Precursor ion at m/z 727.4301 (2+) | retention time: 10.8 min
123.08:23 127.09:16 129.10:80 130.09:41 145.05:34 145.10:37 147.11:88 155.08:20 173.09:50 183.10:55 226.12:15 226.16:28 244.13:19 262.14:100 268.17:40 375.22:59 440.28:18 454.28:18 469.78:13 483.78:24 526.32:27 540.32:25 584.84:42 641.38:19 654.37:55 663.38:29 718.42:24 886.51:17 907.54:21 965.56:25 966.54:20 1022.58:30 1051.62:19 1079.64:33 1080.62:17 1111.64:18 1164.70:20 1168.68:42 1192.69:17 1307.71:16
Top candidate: ATLGPKGRNAILDK, 0.99
Modified residues: none; Molecular formula: C63H112N20O19; Mass error: +3.0 ppm; Intensity explained: 68%; Backbone bonds with an ion: 8 of 13; From protein: Chaperonin GroEL (groEL, A0A0K2G9S5); Protein positions: 28-41; Taxon: Nitrospira moscoviensis; Precursor neutral mass: 1452.846 Da
Fragment assignments: y2 (262.14), y1 (147.11), y1-H2O (129.10), y3 (375.22), b13++ (654.37), b2 (173.09), y11++ (584.84), y11 (1168.68), y1-NH3 (130.09), b3-H2O (268.17), a2 (145.10), b11 (1079.64), int(PK) (226.16), b11++ (540.32), precursor-H2O++ (718.42), b10++ (483.78), b2-H2O (155.08), b10 (966.54), y2-H2O (244.13), y12++ (641.38), y10 (1111.64), y8 (886.51)

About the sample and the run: This sample is of Nitrospira moscoviensis origin. The sample: strain: M-1; genome: NZ_CP011801.1; material: cells; medium: NOB mineral salts medium with nitrite; setting: membrane bioreactor, steady state; extract: membrane protein fraction (DDM solubilised). Proteins were cut into peptides with trypsin. Data were collected on Q Exactive.